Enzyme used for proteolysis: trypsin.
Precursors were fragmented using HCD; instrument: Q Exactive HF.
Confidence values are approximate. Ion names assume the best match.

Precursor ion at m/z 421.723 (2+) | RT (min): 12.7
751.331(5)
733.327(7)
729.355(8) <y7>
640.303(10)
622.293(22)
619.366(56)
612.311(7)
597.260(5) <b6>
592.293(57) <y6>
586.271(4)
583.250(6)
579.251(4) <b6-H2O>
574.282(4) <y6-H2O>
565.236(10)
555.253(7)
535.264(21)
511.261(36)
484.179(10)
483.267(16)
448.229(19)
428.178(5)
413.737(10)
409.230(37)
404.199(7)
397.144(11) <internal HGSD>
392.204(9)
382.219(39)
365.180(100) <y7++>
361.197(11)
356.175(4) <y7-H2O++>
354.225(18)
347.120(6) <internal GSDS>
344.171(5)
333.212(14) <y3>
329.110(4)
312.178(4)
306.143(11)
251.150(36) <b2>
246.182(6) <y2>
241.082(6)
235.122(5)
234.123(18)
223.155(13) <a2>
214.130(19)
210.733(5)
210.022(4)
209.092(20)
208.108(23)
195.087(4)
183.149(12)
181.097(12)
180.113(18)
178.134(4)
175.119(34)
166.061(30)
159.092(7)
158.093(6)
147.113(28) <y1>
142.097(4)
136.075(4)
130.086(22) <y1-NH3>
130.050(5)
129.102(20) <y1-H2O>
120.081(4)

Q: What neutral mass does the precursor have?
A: 841.431 Da, obtained as 2 × (m/z − 1.00728).

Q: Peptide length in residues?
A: 8 residues long.

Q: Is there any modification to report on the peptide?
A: No, none.

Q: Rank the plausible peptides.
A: IHGSDSVK [near certain, 99%]